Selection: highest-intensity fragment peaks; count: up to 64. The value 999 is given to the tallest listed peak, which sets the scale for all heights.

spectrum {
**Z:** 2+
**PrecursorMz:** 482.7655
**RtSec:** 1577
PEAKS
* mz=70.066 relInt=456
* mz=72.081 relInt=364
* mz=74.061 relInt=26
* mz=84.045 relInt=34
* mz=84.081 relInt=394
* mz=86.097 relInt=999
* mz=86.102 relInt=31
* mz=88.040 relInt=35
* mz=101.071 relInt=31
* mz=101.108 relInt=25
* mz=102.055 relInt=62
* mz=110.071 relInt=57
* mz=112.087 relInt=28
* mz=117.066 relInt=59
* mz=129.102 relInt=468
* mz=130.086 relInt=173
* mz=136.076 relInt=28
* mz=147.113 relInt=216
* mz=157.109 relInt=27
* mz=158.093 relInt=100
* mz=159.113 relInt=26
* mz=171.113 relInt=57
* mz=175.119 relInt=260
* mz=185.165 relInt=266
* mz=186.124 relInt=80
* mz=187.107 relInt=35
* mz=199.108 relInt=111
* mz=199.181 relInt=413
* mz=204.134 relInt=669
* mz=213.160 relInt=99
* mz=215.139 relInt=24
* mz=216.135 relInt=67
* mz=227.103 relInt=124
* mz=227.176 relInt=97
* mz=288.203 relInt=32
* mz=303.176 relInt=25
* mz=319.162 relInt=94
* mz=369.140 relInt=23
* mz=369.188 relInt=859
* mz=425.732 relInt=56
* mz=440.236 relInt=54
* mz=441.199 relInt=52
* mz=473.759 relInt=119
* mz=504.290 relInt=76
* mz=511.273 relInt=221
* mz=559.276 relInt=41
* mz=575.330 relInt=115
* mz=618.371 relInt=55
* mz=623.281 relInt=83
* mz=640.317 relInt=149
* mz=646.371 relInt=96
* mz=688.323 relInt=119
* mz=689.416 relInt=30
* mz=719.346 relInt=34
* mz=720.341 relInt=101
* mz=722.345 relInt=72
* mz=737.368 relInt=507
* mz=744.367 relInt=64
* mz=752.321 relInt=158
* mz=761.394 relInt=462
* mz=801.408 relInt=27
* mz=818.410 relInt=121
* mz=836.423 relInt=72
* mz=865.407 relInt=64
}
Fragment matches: 204.13 -> y2; 129.10 -> y1-H2O; 761.39 -> b7; 84.08 -> imm(K-NH3); 72.08 -> imm(V); 147.11 -> y1; 130.09 -> y1-NH3; 818.41 -> b8; 473.76 -> precursor-H2O++; 575.33 -> b5; 646.37 -> b6; 319.16 -> y3; 186.12 -> y2-H2O; 504.29 -> b4; 744.37 -> b7-NH3; 618.37 -> a6; 88.04 -> imm(D); 187.11 -> y2-NH3; 112.09 -> imm(R-NH3); 74.06 -> imm(T); 101.11 -> imm(K)
Leading candidate: RTFVAADGK, 99%
Mods: none | Elemental formula: C42H69N13O13 | Matched intensity: 37% | Bonds covered: 5 of 8 | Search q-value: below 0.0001 | Organism: Homo sapiens | Order taken from the database: R1-V4
Likely also present: ILPEAHQR, 2+, precursor 482.27. Ions: 175.12 -> y1; 227.18 -> b2; 303.18 -> y2; 440.24 -> y3; 511.27 -> y4; 640.32 -> y5; 737.37 -> y6

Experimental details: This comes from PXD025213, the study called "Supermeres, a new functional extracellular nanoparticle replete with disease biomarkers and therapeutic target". Sampled organism(s): Homo sapiens. The protease here was trypsin. Fragmentation: HCD; instrument: Q Exactive Plus.